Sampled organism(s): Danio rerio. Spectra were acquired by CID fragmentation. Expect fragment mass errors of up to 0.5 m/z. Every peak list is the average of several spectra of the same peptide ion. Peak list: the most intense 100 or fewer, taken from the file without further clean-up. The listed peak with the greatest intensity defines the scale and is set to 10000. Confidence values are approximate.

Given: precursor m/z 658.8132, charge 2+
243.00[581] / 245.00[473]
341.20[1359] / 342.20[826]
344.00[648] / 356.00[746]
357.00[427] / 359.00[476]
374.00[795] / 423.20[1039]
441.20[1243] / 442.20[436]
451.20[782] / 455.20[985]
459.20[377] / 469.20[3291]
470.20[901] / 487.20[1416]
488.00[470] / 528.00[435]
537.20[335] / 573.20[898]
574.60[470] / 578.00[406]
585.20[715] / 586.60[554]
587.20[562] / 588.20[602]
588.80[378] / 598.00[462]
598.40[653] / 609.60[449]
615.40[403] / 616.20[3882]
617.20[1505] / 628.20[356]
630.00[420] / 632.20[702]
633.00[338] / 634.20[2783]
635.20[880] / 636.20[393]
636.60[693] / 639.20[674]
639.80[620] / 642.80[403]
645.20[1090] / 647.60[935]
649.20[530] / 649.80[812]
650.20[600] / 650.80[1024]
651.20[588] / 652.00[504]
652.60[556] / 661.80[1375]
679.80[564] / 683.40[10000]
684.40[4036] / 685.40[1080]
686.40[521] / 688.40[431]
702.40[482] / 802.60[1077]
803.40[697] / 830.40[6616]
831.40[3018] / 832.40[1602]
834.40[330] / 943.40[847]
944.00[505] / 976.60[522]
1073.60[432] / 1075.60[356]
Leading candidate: EDEIFPMNPPK
Match probability: 99%
Competing matches: -
Modified residues: none; Share of listed intensity explained: 57%; Bonds covered: 6 of 10; Residues whose order the peaks leave open: E1-D2, P6-M7, P9-K11
Fragment matches: 245.00 b2+, 341.20 y3+, 356.00 b3-H2O+, 374.00 b3+, 455.20 y4+, 459.20 a4+, 469.20 b4-H2O+, 470.20 b4-H2O+ M+1, 487.20 b4+, 616.20 b5-H2O+, 617.20 b5-H2O+ M+1, 634.20 b5+, 635.20 b5+ M+1, 649.80 prec-H2O++, 683.40 y6+, 684.40 y6+ M+1, 830.40 y7+, 831.40 y7+ M+1, 834.40 a7+, 943.40 y8+